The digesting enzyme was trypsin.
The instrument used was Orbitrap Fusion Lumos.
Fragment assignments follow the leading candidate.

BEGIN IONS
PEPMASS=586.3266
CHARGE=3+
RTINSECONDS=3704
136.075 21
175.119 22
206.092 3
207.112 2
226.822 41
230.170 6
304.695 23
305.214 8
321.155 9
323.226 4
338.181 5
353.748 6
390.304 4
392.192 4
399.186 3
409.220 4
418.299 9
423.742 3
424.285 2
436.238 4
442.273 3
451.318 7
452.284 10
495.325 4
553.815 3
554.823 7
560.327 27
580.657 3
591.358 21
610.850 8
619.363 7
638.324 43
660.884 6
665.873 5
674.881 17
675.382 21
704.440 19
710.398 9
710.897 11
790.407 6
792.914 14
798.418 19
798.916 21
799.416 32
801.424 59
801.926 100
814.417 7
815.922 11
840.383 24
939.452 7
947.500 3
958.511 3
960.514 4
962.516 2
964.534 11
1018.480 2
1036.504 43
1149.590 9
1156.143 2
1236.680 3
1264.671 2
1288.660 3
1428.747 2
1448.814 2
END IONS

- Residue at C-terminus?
  Arginine, symbol R.

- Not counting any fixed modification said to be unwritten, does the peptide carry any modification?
  Yes. To report: a TMTpro tag on the N-terminus.

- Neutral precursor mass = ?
  1755.958 Da = 3 × (m/z − 1.00728).

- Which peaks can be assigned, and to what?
  175.12 = y1 +R | 338.18 = y2 +Y | 409.22 = y3 +A | 638.32 = y5 +TQ | 840.38 = y7 +SD | 939.45 = y8 +V | 1036.50 = y9 +P | 1149.59 = y10 +I | 452.28 = b1 +[TMTpro]-F | 304.70 = b2++ +R | 560.33 = b7++ | 610.85 = b8++ +T | 674.88 = b9++ +Q | 710.40 = b10++ +A | 321.16 = y2-NH3 | 392.19 = y3-NH3 | 1288.66 = y11-NH3 | 591.36 = b2-NH3 | 704.44 = b3-NH3 | 665.87 = b9-H2O++ | 424.29 = a1 | 399.19 = int. PVSD | 136.08 = Imm-Y | 305.21 = cleaved tag | 675.38 = b9++ iso1 | 710.90 = b10++ iso1

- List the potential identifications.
  1. [TMTpro]-FRIPVSDTQAYR: near certain

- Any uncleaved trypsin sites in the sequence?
  missed=1; after R2.

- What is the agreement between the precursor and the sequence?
  The calculated value is m/z 586.3270, and the resulting error is -0.7 ppm.

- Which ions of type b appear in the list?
  b1, b2, b7, b8, b9 and b10.